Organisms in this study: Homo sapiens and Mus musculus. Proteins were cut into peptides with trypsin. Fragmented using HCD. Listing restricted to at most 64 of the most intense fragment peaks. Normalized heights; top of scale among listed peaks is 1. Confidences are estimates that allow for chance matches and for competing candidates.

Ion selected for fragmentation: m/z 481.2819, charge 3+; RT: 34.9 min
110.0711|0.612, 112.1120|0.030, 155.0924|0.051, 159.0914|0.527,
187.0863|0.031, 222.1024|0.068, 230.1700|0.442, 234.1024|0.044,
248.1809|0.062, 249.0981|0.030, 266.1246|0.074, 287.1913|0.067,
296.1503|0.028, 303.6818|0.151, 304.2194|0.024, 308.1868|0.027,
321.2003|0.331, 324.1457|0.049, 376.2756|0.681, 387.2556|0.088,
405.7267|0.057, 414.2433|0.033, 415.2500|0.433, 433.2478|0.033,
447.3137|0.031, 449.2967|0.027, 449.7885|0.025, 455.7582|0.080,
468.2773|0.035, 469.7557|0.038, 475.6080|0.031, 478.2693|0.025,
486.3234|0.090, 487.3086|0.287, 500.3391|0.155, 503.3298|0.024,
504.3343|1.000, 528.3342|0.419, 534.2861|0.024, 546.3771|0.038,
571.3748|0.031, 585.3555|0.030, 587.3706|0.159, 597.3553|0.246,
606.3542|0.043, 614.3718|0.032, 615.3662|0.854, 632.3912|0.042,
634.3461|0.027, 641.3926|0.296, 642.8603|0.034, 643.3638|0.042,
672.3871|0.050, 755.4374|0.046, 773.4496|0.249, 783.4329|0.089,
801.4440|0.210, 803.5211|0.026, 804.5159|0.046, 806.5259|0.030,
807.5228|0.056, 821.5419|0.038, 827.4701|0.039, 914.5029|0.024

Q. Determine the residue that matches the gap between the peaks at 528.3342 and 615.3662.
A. Gap 87.0320: serine (S), residue mass 87.0320.

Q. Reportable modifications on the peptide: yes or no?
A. Yes. Present: a TMT 6/10/11-plex tag on the N-terminus and a TMT 6/10/11-plex tag on K8.

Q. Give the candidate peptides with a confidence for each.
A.
- [TMT6plex]-GQLSWHQK[TMT6plex] (confidence 99%)

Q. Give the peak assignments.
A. 110.07 is imm H, 159.09 is imm W, 230.17 is whole tag, 266.12 is int HQ, 287.19 is b1, 296.15 is int WH-CO, 321.20 is y3^2+, 324.15 is int WH, 376.28 is y1, 387.26 is a2, 405.73 is y4-NH3^2+, 414.24 is y4^2+, 415.25 is b2, 469.76 is b6^2+, 475.61 is parent-NH3^3+, 486.32 is y2-H2O, 487.31 is y2-NH3, 500.34 is a3, 504.33 is y2, 528.33 is b3, 587.37 is a4, 597.36 is b4-H2O, 615.37 is b4, 641.39 is y3, 773.45 is a5, 783.43 is b5-H2O, 801.44 is b5, 827.47 is y4, 914.50 is y5

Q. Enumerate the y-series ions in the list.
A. y1, y2, y3, y4 and y5.

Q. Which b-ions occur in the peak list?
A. b1, b2, b3, b4, b5 and b6.

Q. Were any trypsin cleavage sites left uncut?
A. None were missed.

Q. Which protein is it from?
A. SWI/SNF-related matrix-associated actin-dependent regulator of chromatin subfamily B member 1 (SMARCB1, Q12824, Homo sapiens), residues 317 to 324 (shared; other genes: 1).